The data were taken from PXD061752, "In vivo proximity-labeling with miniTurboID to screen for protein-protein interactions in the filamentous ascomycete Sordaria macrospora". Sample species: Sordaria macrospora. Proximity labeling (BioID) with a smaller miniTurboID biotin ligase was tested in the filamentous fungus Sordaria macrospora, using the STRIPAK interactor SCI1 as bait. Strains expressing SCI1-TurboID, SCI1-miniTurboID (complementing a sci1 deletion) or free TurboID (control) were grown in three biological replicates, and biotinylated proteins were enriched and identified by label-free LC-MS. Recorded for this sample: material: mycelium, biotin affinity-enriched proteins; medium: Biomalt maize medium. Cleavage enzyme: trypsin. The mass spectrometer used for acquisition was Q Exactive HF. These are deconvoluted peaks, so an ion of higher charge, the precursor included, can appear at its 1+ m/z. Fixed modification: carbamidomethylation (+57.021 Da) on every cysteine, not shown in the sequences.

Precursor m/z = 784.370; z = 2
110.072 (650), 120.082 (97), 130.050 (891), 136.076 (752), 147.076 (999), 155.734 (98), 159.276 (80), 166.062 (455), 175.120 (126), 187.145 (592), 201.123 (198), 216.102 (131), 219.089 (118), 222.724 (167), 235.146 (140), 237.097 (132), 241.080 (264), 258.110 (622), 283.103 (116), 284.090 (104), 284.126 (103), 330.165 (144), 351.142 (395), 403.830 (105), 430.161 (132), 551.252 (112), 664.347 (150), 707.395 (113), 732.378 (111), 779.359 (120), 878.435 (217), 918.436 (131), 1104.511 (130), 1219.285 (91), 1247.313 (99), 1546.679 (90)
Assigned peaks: 175.120 y1+, 918.436 y9+, 1104.511 y10+, 166.062 b1+, 237.097 b2+, 351.142 b3+, 219.089 b2-H2O+, 110.072 immonium H
Leading candidate: (fo)-HANLWADNGDALSR [0.40]
Precursor neutral mass: 1566.725 Da